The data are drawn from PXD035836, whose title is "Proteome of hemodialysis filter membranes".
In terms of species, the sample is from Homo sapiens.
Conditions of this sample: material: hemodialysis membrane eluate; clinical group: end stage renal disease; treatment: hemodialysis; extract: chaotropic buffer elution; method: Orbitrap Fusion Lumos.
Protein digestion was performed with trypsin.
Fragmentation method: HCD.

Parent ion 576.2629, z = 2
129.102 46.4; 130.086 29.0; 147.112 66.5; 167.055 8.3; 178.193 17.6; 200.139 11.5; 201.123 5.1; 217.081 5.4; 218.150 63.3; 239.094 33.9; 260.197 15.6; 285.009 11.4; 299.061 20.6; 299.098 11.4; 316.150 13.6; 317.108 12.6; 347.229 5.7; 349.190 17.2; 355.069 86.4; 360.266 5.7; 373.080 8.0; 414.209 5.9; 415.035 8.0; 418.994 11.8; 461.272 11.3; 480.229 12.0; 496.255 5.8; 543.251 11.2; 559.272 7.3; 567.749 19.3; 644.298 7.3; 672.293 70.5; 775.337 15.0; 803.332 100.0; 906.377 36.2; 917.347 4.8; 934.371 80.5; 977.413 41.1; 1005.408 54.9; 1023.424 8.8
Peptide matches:
1) RQEEEMMAK (confidence 0.99)
Mods: none; Theoretical neutral mass: 1150.5111 Da; Precursor error: +0.1 ppm; Backbone bonds with an ion: 6 of 8; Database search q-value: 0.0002; Source protein: Myosin-9 (MYH9, P35579); Location: 842-850; Organism: Homo sapiens; Cleavage: one end was not made by the enzyme; Residues the ladder does not order: R1-E3
Peak annotations: y1-H2O = 129.102, y1-NH3 = 130.086, y1 = 147.112, y2-H2O = 200.139, y2-NH3 = 201.123, y2 = 218.150, y3 = 349.190, b3 = 414.209, y4 = 480.229, b4 = 543.251, precursor-NH3++ = 567.749, a5 = 644.298, b5 = 672.293, a6 = 775.337, b6 = 803.332, a7 = 906.377, b7-NH3 = 917.347, b7 = 934.371, y8-H2O = 977.413, b8 = 1005.408